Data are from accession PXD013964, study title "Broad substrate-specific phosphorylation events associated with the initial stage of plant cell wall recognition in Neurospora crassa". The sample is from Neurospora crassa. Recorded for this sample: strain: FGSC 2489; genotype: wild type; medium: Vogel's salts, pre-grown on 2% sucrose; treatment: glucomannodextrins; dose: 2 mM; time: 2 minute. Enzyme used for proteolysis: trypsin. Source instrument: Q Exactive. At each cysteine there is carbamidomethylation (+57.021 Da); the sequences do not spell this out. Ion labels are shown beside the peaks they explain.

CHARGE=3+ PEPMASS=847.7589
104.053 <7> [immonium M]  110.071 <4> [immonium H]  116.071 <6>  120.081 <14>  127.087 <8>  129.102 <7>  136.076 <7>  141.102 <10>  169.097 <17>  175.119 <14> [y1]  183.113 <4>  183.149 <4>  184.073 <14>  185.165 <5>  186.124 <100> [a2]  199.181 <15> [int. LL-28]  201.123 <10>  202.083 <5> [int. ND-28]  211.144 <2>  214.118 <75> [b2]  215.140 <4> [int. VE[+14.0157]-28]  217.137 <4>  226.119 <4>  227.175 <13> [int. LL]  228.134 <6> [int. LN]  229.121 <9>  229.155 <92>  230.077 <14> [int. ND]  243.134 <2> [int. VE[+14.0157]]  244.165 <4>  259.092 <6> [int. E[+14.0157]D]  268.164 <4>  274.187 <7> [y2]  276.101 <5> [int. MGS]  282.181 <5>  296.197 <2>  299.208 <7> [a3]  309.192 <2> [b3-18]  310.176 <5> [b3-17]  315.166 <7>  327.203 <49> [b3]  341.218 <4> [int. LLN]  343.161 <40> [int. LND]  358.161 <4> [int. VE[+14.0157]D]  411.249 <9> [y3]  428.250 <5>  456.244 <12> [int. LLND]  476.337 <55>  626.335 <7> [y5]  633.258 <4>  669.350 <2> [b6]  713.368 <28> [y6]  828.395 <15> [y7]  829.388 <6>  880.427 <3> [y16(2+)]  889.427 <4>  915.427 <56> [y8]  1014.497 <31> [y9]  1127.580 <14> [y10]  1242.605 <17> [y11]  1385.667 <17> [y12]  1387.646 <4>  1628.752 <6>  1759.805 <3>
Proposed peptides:
  NVLLNDIMGSVE[+14.0157]DLVSDSSQHVR (prob. 90%)
Calculated monoisotopic mass: 2540.2541 Da | Error: +0.3 ppm | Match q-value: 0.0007 | Taxon: Neurospora crassa | Observed mass: 2540.255 Da